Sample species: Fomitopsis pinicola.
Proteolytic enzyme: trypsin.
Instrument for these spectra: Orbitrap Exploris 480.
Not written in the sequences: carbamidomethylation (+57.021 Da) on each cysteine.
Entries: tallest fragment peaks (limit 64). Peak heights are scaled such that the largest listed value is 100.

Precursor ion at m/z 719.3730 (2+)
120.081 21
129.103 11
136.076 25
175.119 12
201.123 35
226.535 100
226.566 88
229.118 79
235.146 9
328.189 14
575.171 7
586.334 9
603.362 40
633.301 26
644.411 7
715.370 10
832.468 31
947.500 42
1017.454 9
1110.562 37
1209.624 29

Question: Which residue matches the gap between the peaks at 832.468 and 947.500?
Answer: Peak-to-peak difference 115.032; matches aspartate (D), residue mass 115.027.

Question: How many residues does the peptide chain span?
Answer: 12 residues in total.

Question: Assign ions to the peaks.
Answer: y1 +R at 175.119 | y5 at 603.362 | y7 +TQ at 832.468 | y8 +D at 947.500 | y9 +Y at 1110.562 | y10 +V at 1209.624 | b2 +VE at 229.118 | b3 +V at 328.189 | y5-NH3 at 586.334 | a2 at 201.123 | imm(F) at 120.081 | imm(Y) at 136.076

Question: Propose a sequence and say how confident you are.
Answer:
1. VEVYDTQPAFLR - 99%

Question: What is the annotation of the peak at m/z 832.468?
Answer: Ion: y7. m/z: 832.468. Corresponds to the last 7 residues (TQPAFLR), charge 1+.

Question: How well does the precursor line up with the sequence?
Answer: Calculation gives m/z 719.3723, hence an error of +1.0 ppm.

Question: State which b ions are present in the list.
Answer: b2 and b3.